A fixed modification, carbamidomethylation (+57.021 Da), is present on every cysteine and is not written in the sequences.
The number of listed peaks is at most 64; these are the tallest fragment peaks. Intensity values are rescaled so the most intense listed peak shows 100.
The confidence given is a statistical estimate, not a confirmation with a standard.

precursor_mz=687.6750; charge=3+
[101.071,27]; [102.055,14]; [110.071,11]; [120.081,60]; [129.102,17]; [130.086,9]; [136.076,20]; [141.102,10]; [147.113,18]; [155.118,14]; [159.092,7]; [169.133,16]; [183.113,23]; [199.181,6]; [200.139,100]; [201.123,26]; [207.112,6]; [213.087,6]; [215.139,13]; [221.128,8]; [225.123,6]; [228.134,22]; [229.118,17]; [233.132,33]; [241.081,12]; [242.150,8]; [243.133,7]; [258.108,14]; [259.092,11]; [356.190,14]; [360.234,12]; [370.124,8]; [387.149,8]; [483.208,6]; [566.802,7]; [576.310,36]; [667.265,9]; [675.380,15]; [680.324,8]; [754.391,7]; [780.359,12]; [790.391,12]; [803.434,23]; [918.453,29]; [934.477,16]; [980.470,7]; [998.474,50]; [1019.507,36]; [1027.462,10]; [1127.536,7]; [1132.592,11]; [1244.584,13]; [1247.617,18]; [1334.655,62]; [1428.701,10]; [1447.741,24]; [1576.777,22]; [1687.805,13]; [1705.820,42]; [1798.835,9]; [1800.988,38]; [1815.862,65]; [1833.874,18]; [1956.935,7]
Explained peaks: 200.139: a(2) | 1815.862: y(16)-H2O | 1334.655: y(12) | 1705.820: y(15) | 1019.507: y(9) | 576.310: y(5) | 918.453: y(8) | 101.071: imm. Q | 201.123: internal IS | 1447.741: y(13) | 183.113: internal IS-H2O | 803.434: y(7) | 228.134: b(2) | 1576.777: y(14) | 1247.617: y(11) | 147.113: y(1) | 1833.874: y(16) | 129.102: y(1)-H2O | 229.118: internal DL | 675.380: y(6) | 102.055: imm. E | 258.108: internal QE | 356.190: b(3) | 215.139: internal LT | 1687.805: y(15)-H2O | 241.081: internal EE-H2O | 360.234: y(3) | 259.092: internal EE | 1132.592: y(10) | 130.086: y(1)-NH3 | 387.149: internal QEE | 242.150: internal LQ | 566.802: y(10)^2+ | 243.133: internal EI | 225.123: internal EI-H2O
Rank 1: NLQEEISDLTDQVSEGRK (99%)
Modified residues: none | Formula: C84H141N25O35 | Mass error: +0.5 ppm | Share of listed intensity explained: 65% | Bonds covered: 14 of 17 | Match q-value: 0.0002 | Source protein: Atrial myosin heavy chain (myh6, Q6YJK1) | Residues: 1504-1521 | Stretches of unproven order: N1-L2, S14-E15, G16-R17

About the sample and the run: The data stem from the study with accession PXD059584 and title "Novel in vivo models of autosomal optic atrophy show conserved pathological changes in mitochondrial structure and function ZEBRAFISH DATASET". The sample was sourced from Danio rerio. 25 larval heads lysed in LYSE buffer with beads and sonication; iST kit (PreOmics) digestion; C18 nano-LC (Ultimate 3000 RSLCnano) on Q Exactive, HCD; MaxQuant label-free quantification. Recorded for this sample: material: larval heads. Cleaved with trypsin. Measurements were performed with Q Exactive as the instrument. Peaks come from MaxQuant's processed lists, in which most multiply charged fragments are given as 1+.